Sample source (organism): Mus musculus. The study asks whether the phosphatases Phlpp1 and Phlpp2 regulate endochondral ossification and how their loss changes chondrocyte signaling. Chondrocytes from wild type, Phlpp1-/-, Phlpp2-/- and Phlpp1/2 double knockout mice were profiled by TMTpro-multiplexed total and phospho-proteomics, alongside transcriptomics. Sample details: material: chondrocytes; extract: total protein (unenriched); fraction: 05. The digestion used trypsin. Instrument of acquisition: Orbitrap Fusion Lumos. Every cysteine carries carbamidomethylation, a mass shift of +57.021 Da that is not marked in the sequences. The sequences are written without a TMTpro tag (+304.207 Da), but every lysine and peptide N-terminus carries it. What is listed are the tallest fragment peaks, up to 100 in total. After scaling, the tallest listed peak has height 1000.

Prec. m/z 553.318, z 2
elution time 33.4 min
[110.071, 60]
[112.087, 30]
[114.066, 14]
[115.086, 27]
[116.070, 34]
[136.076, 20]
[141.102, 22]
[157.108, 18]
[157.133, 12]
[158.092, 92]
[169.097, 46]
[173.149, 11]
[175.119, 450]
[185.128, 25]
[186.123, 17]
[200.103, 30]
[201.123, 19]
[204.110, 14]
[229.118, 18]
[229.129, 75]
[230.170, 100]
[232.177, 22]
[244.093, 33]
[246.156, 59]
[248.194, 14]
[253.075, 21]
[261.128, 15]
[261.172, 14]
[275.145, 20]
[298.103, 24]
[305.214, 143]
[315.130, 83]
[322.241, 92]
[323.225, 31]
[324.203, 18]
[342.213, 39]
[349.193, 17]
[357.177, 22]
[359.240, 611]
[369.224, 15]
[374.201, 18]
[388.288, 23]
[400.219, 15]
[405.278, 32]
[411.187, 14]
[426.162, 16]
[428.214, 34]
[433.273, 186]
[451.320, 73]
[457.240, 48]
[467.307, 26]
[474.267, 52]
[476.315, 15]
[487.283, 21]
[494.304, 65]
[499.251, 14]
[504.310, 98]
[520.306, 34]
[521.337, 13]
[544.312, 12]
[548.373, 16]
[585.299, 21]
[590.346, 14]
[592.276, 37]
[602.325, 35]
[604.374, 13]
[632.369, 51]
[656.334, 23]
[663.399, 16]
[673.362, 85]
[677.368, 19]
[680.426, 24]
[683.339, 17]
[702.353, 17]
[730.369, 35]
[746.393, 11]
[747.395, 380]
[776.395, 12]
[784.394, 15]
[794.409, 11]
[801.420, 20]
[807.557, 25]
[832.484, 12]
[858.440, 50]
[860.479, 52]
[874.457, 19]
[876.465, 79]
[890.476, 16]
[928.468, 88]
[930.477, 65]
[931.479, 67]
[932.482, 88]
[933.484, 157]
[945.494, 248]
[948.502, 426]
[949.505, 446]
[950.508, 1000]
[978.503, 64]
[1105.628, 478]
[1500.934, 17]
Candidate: QAQDLAR (99%)
Mods: only the fixed ones
Formula: C40[13C]7H81N13[15N]2O15
Backbone bonds with an ion: 6 of 6
Precursor neutral mass: 1104.621 Da
Fragment annotation: {"Imm-R-NH3": 112.087, "y1-H2O": 157.108, "y1-NH3": 158.092, "y1": 175.119, "y2-NH3": 229.129, "y2": 246.156, "whole tag": 305.214, "int AQD": 315.130, "y3-NH3": 342.213, "int QDL": 357.177, "y3": 359.240, "a1": 405.278, "int AQDL": 428.214, "b1": 433.273, "y4-NH3": 457.240, "y4": 474.267, "a2": 476.315, "b2-NH3": 487.283, "b2": 504.310, "precursor-H2O++": 544.312, "y5-NH3": 585.299, "y5": 602.325, "a3": 604.374, "b3": 632.369, "y6-NH3": 656.334, "y6": 673.362, "b4-NH3": 730.369, "b4": 747.395, "a5": 832.484, "b5": 860.479, "precursor": 1105.628}